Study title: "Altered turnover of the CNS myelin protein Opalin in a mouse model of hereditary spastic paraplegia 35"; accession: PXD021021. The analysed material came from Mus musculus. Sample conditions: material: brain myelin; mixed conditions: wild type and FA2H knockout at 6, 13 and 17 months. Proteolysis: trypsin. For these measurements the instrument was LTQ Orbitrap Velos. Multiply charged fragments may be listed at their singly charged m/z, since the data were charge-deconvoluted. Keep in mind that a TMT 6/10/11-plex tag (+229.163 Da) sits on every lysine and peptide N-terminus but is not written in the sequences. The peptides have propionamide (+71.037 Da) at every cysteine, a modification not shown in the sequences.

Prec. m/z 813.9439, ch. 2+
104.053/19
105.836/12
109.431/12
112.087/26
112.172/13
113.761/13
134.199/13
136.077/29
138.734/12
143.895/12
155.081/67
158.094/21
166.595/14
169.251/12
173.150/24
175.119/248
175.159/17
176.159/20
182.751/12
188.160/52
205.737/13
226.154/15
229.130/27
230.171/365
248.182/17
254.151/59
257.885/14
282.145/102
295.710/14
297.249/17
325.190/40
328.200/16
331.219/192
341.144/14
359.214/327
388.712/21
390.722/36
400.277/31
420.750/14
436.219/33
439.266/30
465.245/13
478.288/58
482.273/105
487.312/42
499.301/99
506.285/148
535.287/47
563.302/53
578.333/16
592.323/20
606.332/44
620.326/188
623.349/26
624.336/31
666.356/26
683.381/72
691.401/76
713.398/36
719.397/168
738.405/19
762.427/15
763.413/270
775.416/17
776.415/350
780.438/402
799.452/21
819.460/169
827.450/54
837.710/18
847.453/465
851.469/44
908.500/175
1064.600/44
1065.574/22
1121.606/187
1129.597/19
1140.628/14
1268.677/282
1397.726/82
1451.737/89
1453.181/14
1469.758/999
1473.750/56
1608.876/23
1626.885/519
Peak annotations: y1 175.119 | y5 499.301 | y7 683.381 | y8 780.438 | y8(2+) 390.722 | y9 851.469 | y10 908.500 | y12 1064.600 | y13 1121.606 | y14 1268.677 | b1 359.214 | b2 506.285 | b3 563.302 | b4 620.326 | b5 719.397 | b6 776.415 | b7 847.453 | y1-17 158.094 | y2-17 229.130 | y3-17 328.200 | y5-17 482.273 | y7-17 666.356 | y8-18 762.427 | y8-17 763.413 | a1 331.219 | a2 478.288 | a5 691.401 | a7 819.460 | precursor 1626.885 | internal-PG 155.081 | internal-PGV 254.151 | internal-PPS 282.145 | internal-VGAP 325.190 | internal-PPSPG 436.219 | internal-PPSPGV 535.287 | immonium R-17 112.087 | tag ion 230.171
Best match: EFGGVGAPPSPGVAR [99%]
Mods: only the fixed ones
Formula: C70[13C]4H116N19[15N]O21
Bond coverage: 10 of 14
Observed mass: 1625.873 Da